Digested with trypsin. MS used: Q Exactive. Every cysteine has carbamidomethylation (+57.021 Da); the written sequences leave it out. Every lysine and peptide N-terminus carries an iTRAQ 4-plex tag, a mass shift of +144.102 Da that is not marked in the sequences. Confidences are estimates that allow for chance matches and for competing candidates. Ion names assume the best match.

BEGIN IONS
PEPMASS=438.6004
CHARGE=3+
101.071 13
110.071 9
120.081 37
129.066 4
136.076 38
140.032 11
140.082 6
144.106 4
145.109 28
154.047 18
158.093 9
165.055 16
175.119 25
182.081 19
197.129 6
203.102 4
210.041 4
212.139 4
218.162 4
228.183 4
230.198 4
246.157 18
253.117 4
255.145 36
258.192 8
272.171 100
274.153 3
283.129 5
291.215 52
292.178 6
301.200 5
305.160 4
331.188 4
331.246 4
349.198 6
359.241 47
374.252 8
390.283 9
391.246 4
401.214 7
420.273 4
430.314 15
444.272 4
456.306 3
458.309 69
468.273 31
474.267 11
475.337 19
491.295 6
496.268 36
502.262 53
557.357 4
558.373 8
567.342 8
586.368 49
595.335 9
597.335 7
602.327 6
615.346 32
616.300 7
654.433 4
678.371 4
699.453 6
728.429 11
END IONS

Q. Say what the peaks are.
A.
Q immonium: 101.071
cleaved tag: 145.109
y1-NH3: 158.093
y1: 175.119
a1: 218.162
b1: 246.157
y2-NH3: 255.145
y2: 272.171
a2: 331.246
b2: 359.241
y3: 401.214
a3: 430.314
b3: 458.309
y4: 502.262
a4: 558.373
b4: 586.368
y5-H2O: 597.335
y5: 615.346
b5: 699.453
y6: 728.429

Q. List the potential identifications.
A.
1) TLVQILTEPR (99%)

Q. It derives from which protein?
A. ATP-dependent clpX-like chaperone, mitochondrial (Clpx, Q9JHS4), residues 514 to 523.

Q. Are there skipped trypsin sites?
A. No.

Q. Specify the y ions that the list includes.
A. y1, y2, y3, y4, y5 and y6.